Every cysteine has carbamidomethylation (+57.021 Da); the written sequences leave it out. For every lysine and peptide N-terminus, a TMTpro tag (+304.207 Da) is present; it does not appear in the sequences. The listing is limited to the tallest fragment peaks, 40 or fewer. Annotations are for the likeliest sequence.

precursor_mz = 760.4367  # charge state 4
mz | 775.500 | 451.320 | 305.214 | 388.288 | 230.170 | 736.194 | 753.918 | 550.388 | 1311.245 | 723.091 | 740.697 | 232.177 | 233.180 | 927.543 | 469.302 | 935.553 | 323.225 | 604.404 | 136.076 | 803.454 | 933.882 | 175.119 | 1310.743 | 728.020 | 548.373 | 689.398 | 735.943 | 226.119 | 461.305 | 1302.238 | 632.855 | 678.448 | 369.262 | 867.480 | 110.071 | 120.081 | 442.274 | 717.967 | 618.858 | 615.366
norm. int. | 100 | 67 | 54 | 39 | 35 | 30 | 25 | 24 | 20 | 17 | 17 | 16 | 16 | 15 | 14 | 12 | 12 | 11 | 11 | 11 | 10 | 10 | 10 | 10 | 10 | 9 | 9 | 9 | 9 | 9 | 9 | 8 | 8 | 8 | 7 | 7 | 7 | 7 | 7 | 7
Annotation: y(1) = 451.320, y(2) = 550.388, y(3) = 678.448, y(4) = 775.500, y(5)(2+) = 604.404, y(7)(2+) = 717.967, b(1)(2+) = 369.262, b(3)(2+) = 469.302, b(6)-H3PO4(2+) = 632.855, b(7)-H3PO4(2+) = 689.398, b(8)-H3PO4(2+) = 753.918, b(9)-H3PO4(2+) = 803.454, b(10)-H3PO4(2+) = 867.480, prec-H3PO4(4+) = 735.943, internal PQ = 226.119, whole tag = 305.214, prec-H3PO4(4+)+i = 736.194
Candidate: KAES(ph)EELEVQKPQVK
Probability correct: 99%
Competing matches: none found
Modifications: phosphorylation on S4
Elemental formula: C107[13C]28H229N24[15N]8O42P
Explained intensity: 56%
Bond coverage: 8 of 14
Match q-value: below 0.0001
Neutral mass: 3037.718 Da

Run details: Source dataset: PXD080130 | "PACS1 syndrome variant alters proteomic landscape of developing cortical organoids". Taxonomy: Homo sapiens. Organoids were sonicated and digested with trypsin on S-Traps, then labelled in five TMTpro 16-plexes with a pooled reference channel. Peptides were split for high-pH reverse-phase fractionation (8 fractions) and Fe-NTA phosphopeptide enrichment (5 fractions), then analysed on an Orbitrap Fusion Lumos. Sample details: material: cortical organoids. Protease used: trypsin. The spectra come from Orbitrap Fusion Lumos, and fragmentation was by HCD.